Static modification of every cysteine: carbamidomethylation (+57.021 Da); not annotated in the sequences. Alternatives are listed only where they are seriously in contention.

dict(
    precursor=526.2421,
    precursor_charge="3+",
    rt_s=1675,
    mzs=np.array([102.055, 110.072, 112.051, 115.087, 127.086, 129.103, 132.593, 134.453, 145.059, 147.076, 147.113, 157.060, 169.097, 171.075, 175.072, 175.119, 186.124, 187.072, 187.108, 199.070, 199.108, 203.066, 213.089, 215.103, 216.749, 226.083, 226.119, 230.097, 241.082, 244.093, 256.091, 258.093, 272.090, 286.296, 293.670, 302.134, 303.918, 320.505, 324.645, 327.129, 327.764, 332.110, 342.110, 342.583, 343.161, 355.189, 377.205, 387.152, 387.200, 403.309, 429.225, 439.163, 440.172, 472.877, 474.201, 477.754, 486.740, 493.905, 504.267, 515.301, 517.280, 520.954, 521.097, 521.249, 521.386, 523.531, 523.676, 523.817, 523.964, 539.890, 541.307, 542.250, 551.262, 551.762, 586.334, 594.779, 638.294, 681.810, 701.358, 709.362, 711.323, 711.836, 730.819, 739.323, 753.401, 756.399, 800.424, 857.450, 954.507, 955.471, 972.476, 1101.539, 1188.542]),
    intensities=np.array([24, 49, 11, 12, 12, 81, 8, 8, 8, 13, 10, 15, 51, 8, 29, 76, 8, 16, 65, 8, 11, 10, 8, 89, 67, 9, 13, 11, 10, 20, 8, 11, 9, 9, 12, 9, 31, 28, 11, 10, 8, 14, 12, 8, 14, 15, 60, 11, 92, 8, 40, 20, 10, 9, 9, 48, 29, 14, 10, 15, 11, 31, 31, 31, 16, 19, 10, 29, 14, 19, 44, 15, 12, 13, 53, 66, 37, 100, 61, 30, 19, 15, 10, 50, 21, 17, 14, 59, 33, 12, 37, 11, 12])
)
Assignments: 175.119 [y1] | 387.200 [y3] | 515.301 [y4] | 586.334 [y5] | 293.670 [y5(2+)] | 701.358 [y6] | 800.424 [y7] | 857.450 [y8] | 429.225 [y8(2+)] | 972.476 [y9] | 486.740 [y9(2+)] | 551.262 [y10(2+)] | 1188.542 [y11] | 594.779 [y11(2+)] | 638.294 [y12(2+)] | 681.810 [y13(2+)] | 739.323 [y14(2+)] | 215.103 [b2] | 302.134 [b3] | 542.250 [y10-H2O(2+)] | 730.819 [y14-NH3(2+)] | 187.108 [a2] | 147.076 [int(SS-CO)] | 157.060 [int(SS-H2O)] | 175.072 [int(SS)] | 187.072 [int(DA)] | 203.066 [int(DS)] | 213.089 [int(PD)] | 332.110 [int(SED)] | 343.161 [int(GVDA)] | 387.152 [int(DGVD)] | 102.055 [immonium E] | 551.762 [y10(2+)+i]
Assignment: VDSSSEDGVDAKPDR (confidence 99%)
Modified residues: none | Precursor error: +2.0 ppm | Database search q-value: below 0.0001 | From protein: Caspase-7 (Casp7, P97864) | Residues: 14-28 | Protein's organism: Mus musculus | Observed mass: 1575.704 Da | Residues the ladder does not order: P13-D14

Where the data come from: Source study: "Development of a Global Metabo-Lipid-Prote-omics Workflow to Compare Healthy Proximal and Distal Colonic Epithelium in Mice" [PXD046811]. The origin of the sample is Mus musculus. Conditions of this sample: genotype: wild type; health: healthy. Enzyme used for proteolysis: trypsin. Instrument: Q Exactive HF-X (fragmentation by HCD).